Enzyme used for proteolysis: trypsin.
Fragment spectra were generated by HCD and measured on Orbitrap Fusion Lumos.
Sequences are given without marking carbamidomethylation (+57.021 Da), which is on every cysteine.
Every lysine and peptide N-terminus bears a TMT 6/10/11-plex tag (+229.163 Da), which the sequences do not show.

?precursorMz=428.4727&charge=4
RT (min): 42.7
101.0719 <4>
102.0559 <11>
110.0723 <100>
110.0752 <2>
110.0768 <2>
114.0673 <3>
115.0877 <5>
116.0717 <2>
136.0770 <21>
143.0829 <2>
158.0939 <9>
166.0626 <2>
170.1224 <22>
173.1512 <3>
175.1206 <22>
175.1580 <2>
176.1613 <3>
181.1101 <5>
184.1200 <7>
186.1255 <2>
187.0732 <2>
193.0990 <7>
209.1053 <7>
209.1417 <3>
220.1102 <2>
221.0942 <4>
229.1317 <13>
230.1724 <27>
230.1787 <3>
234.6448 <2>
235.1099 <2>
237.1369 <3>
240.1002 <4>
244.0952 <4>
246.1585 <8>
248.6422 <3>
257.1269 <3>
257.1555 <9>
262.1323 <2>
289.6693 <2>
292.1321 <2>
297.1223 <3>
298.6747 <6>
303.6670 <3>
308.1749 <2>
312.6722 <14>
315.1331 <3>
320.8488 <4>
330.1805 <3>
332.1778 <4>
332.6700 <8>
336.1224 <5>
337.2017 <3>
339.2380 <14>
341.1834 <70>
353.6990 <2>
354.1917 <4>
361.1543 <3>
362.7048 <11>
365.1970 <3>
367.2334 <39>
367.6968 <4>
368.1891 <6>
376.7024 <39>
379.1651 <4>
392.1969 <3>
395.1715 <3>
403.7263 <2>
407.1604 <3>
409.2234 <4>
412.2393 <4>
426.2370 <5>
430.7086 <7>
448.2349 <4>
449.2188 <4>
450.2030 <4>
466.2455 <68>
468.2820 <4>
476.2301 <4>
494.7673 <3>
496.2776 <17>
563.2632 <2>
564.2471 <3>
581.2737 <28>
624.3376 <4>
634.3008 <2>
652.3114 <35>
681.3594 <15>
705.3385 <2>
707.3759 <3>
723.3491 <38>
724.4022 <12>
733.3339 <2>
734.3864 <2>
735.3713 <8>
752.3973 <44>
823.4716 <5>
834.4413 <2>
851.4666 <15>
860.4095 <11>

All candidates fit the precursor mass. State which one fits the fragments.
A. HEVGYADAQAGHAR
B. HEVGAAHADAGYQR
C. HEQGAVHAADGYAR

The answer is HEQGAVHAADGYAR, option C.

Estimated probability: 99%
Matched peaks: {"101.0719": "imm Q", "102.0559": "imm E", "110.0723": "imm H", "115.0877": "int AA-CO", "136.0770": "imm Y", "143.0829": "int AA", "158.0939": "y1-NH3+", "175.1206": "y1+", "181.1101": "int HA-CO", "184.1200": "b1++", "187.0732": "int AD", "193.0990": "int GY-CO", "209.1053": "int HA", "209.1417": "int VH-CO", "221.0942": "int GY", "229.1317": "y2-NH3+", "230.1724": "intact tag", "235.1099": "int YA", "237.1369": "int VH", "244.0952": "int ADG", "246.1585": "y2+", "248.6422": "b2++", "257.1269": "int QGA", "292.1321": "int GYA", "297.1223": "int EQG-H2O", "303.6670": "b3-H2O++", "308.1749": "int AVH", "312.6722": "b3++", "315.1331": "int EQG", "330.1805": "b7+++", "332.1778": "b4-H2O++", "332.6700": "b4-NH3++", "336.1224": "int DGY", "339.2380": "a1+", "341.1834": "b4++", "365.1970": "int GAVH", "367.2334": "b1+", "367.6968": "b5-H2O++", "368.1891": "b5-NH3++", "376.7024": "b5++", "392.1969": "y3-NH3+", "395.1715": "int HAAD", "407.1604": "int ADGY", "409.2234": "y3+", "426.2370": "b6++", "430.7086": "y8++", "448.2349": "y4-H2O+", "449.2188": "y4-NH3+", "466.2455": "y4+", "468.2820": "a2+", "494.7673": "b7++", "496.2776": "b2+", "563.2632": "y5-H2O+", "564.2471": "y5-NH3+", "581.2737": "y5+", "624.3376": "b3+", "634.3008": "y6-H2O+", "652.3114": "y6+", "681.3594": "b4+", "705.3385": "y7-H2O+", "723.3491": "y7+", "724.4022": "a5+", "734.3864": "b5-H2O+", "735.3713": "b5-NH3+", "752.3973": "b5+", "823.4716": "a6+", "834.4413": "b6-NH3+", "851.4666": "b6+", "860.4095": "y8+"}